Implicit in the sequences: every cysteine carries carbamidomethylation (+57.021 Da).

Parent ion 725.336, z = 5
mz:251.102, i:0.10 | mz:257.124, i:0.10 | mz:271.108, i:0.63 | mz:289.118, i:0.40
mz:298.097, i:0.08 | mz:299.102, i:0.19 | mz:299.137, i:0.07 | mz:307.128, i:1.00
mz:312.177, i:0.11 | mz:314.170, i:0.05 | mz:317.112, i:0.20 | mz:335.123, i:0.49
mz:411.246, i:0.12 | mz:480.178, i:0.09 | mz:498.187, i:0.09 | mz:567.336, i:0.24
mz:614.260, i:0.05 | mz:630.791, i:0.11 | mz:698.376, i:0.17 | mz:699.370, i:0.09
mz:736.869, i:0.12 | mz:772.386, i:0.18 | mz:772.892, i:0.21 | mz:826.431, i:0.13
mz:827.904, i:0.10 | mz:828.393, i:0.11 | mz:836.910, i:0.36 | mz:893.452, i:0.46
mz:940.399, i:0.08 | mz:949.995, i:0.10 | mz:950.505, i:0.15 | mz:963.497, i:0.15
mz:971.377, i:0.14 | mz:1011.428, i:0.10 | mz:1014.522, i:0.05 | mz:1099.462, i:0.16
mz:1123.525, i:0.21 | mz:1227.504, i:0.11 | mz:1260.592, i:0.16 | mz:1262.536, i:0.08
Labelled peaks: y2 312.177, y3 411.246, y5 567.336, y6 698.376, y7 826.431, y8 963.497, y9 1123.525, y10 1260.592, y10²⁺ 630.791, y12²⁺ 736.869, y13²⁺ 772.386, y14²⁺ 836.910, y15²⁺ 893.452, y16²⁺ 949.995, b2 335.123, b3 498.187, y14-H2O²⁺ 827.904, y14-NH3²⁺ 828.393, b2-H2O 317.112, b3-H2O 480.178, a2 307.128, int YS 251.102, int QQ 257.124, int HC 298.097, int LEA 314.170, y13²⁺ 13C 772.892
Proposed peptides:
1. [+42.0106]-EYYSEADASHCIQQILEAVLHCHQMGVVHR - 85%
PTMs: acetylation on the N-terminus
Elemental formula: C155H236N46O49S3
Cleavages seen: 15 of 29
Precursor neutral mass: 3621.644 Da

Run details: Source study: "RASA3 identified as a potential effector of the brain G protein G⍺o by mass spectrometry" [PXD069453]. The sample originates from Mus musculus. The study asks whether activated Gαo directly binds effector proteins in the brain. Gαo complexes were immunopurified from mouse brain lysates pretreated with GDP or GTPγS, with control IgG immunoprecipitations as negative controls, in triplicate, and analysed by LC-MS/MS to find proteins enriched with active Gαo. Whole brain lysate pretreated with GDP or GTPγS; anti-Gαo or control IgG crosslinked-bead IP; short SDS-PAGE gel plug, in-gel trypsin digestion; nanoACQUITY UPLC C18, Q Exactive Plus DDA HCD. The proteins had been digested by trypsin. These spectra were measured on Q Exactive Plus.